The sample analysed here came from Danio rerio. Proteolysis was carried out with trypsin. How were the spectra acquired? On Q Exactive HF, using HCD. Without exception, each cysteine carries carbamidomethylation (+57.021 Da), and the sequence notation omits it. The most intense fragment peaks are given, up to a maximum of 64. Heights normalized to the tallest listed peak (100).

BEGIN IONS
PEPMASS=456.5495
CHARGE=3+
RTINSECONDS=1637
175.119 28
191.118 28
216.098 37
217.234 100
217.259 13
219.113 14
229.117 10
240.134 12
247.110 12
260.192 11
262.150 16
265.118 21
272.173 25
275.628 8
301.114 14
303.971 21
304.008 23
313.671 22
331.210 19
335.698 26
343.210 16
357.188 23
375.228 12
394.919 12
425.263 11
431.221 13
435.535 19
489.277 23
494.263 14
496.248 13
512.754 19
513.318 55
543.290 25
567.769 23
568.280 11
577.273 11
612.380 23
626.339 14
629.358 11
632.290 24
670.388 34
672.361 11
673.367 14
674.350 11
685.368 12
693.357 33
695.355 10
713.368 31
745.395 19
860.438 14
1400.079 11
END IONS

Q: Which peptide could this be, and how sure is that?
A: SQEYFSHNTVR (confidence 0.99)

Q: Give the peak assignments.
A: {"175.119": "y1", "489.277": "y4", "626.339": "y5", "313.671": "y5 2+", "713.368": "y6", "357.188": "y6 2+", "860.438": "y7", "216.098": "b2", "695.355": "y6-H2O", "567.769": "y9-H2O 2+", "632.290": "y10-NH3 2+"}

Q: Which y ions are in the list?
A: y1, y4, y5, y6 and y7.